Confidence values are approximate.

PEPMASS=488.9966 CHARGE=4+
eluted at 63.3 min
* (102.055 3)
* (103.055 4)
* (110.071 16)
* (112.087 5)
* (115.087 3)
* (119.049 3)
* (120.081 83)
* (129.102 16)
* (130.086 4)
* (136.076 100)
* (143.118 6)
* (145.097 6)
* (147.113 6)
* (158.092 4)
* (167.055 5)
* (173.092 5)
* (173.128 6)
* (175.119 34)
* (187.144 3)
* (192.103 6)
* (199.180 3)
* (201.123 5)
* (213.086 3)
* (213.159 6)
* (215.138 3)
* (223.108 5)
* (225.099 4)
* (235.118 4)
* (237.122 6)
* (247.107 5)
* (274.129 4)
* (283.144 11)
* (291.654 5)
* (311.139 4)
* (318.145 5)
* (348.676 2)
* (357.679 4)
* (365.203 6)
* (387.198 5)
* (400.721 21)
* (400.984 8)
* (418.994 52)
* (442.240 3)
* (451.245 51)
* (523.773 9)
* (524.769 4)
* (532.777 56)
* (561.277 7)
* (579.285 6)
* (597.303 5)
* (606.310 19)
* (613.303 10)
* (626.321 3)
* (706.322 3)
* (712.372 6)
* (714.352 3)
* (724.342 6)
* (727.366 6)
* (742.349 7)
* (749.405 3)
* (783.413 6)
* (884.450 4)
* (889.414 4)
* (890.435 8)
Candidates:
- GPHSLSYFYTAVSRPDR	0.99
PTMs: none
Precursor error: +1.7 ppm
Explained intensity: 74%
Bond coverage: 8 of 16
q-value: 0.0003
Residues the ladder does not order: G1-S6, V12-R14, P15-D16
Identified fragments: 175.119: y1 | 387.198: y3 | 365.203: y6²⁺ | 400.721: y7²⁺ | 451.245: y8²⁺ | 532.777: y9²⁺ | 606.310: y10²⁺ | 579.285: b6 | 742.349: b7 | 889.414: b8 | 158.092: y1-NH3 | 613.303: y5-NH3 | 712.372: y6-NH3 | 783.413: y7-NH3 | 884.450: y8-NH3 | 442.240: y8-H2O²⁺ | 523.773: y9-H2O²⁺ | 597.303: y10-H2O²⁺ | 274.129: b3-H2O | 561.277: b6-H2O | 724.342: b7-H2O | 714.352: a7 | 145.097: int(TA-CO) | 173.092: int(TA) | 173.128: int(SL-CO) | 201.123: int(SL) | 213.086: int(PD) | 225.099: int(HS) | 235.118: int(PH) | 283.144: int(YF-CO) | 311.139: int(YF) | 110.071: immonium H | 112.087: immonium R-NH3 | 120.081: immonium F | 136.076: immonium Y

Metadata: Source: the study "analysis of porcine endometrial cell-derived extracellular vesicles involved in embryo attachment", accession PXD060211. The sample was sourced from Sus scrofa domesticus. The sample: strain: primary endometrial cells; material: extracellular vesicles from cell culture medium; medium: DMEM without fetal bovine serum. The enzyme used for digestion was trypsin. Acquired on Q Exactive.